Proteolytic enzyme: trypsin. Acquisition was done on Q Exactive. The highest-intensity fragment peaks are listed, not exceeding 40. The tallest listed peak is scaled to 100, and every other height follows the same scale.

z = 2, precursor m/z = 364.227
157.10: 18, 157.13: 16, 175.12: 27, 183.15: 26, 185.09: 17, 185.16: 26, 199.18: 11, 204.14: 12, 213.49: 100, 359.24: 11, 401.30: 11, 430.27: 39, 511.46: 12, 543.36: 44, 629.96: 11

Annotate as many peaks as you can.
* 543.36 = y5
* 430.27 = y4
* 175.12 = y1
* 157.10 = a2
* 185.09 = b2
* 359.24 = y3

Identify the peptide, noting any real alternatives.
SPLALAR
ID confidence: 0.98
Alternative assignments: nothing close

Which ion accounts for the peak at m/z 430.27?
The ion y4 gives the peak at m/z 430.27; it corresponds to the last 4 residues (ALAR), charge 1+.

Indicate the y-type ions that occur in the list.
y1, y3, y4 and y5.